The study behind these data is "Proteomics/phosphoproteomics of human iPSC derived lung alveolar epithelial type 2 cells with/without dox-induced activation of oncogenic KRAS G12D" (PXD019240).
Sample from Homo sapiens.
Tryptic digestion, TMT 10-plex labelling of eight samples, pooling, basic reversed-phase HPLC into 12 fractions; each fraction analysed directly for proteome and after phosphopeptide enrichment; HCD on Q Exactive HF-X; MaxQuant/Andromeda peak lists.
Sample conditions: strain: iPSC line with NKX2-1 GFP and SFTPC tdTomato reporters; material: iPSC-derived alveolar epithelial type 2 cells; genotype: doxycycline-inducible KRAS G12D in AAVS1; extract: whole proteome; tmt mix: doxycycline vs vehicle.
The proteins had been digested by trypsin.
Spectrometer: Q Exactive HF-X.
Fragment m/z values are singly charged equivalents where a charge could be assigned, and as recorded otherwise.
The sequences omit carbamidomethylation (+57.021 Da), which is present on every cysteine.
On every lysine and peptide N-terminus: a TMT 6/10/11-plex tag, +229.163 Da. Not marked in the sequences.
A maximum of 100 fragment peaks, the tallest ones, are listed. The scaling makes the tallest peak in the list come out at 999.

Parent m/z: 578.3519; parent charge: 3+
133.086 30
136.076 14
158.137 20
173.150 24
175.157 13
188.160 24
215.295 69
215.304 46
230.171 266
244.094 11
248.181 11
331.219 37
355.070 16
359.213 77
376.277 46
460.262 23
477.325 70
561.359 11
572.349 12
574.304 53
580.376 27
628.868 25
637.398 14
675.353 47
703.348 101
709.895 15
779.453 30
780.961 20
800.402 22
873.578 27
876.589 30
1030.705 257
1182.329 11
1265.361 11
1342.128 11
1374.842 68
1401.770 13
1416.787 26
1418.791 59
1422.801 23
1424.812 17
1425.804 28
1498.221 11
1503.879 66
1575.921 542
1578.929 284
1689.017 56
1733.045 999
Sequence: ETNEPVKTK
Confidence: 0.99
Alternatives: none close
Modified residues: only the fixed ones
Elemental formula: C68[13C]12H136N15[15N]3O23
Calculated monoisotopic mass: 1732.0339 Da
Intensity explained: 58%
Cleavages seen: 7 of 8
What each peak is: {"230.171": "intact tag", "331.219": "a1", "359.213": "b1", "376.277": "y1", "460.262": "b2", "477.325": "y2", "572.349": "precursor-H2O 3+", "574.304": "b3", "580.376": "y6 2+", "628.868": "b7 2+", "637.398": "y7 2+", "675.353": "a4", "703.348": "b4", "800.402": "b5", "1030.705": "y5", "1374.842": "y8", "1733.045": "precursor"}